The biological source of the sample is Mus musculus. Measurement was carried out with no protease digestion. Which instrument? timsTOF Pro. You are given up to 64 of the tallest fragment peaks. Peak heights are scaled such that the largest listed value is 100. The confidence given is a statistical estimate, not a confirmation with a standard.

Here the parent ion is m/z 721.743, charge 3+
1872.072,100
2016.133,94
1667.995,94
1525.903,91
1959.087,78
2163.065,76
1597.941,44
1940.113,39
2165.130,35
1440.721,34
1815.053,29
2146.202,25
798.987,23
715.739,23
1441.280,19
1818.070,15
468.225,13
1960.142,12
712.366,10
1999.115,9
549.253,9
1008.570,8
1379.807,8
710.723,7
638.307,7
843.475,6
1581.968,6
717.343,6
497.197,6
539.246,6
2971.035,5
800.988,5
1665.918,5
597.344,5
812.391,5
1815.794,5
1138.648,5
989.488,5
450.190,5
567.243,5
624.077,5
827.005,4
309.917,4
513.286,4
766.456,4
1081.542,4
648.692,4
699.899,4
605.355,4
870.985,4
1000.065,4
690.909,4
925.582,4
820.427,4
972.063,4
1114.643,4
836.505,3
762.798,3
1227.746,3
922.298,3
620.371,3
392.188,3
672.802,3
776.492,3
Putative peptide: FGSGFAAPFFIVRHQLLKK
Estimated confidence: 90%
Chemical formula: C106H159N27O22 | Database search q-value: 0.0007 | Protein: Cytochrome c oxidase subunit 7C, mitochondrial (Cox7c, P17665) | Measured neutral mass: 2162.207 Da
Fragment annotation: b6 at 567.243, parent-H2O^3+ at 715.739, y13^2+ at 798.987, y18^2+ at 1008.570, y12 at 1525.903, y14 at 1667.995, y15 at 1815.053, y16 at 1872.072, y17 at 1959.087, b18-H2O at 1999.115, y18 at 2016.133